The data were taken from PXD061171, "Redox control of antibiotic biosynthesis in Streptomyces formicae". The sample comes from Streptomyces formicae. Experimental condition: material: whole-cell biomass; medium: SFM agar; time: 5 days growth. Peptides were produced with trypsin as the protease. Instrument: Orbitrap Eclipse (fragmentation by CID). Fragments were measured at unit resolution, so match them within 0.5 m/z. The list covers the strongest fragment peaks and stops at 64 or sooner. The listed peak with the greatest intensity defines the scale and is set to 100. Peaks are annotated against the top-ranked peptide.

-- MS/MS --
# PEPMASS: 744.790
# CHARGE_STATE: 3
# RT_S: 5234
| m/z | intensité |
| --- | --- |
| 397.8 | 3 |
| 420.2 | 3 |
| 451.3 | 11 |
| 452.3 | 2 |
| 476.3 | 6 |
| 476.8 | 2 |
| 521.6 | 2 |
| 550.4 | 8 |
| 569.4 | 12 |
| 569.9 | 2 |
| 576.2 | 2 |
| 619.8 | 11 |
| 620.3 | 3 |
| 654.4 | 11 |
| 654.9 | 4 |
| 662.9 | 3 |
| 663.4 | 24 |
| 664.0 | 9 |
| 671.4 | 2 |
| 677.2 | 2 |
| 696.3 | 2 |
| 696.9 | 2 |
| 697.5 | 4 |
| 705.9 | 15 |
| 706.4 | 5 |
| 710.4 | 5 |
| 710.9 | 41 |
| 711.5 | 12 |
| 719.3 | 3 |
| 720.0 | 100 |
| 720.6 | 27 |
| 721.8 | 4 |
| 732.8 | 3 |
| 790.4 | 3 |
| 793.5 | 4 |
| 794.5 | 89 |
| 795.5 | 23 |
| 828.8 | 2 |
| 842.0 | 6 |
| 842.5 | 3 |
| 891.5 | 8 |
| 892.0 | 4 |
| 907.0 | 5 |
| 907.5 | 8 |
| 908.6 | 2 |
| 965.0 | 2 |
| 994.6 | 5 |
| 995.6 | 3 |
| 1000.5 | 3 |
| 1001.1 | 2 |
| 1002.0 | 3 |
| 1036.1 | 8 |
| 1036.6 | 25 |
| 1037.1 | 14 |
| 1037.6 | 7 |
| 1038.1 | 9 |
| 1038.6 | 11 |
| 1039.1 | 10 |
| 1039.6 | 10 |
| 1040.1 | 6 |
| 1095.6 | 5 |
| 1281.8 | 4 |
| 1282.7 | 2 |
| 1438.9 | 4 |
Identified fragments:
451.3 → y1
550.4 → y2
697.5 → y3
794.5 → y4
397.8 → y4^2
907.5 → y5
994.6 → y6
1095.6 → y7
1281.8 → y8
907.0 → y10^2
420.2 → b1
476.3 → b3^2
569.4 → b4^2
619.8 → b5^2
663.4 → b6^2
1438.9 → b7
720.0 → b7^2
842.0 → b9^2
891.5 → b10^2
654.4 → b6-H2O^2
710.9 → b7-H2O^2
452.3 → y1 isotope
795.5 → y4 isotope
908.6 → y5 isotope
995.6 → y6 isotope
1282.7 → y8 isotope
Suggested sequence: [+304.2071]-DK[+304.2071]VWTSLPFVK[+304.2071]
P(correct): 0.99
Elemental formula: C88[13C]21H173N17[15N]6O25; Calculated mass: 2231.3500 Da; Share of listed intensity explained: 63%; Cleavages seen: 9 of 10; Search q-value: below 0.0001; Neutral mass: 2231.348 Da; Order taken from the database: K2-V3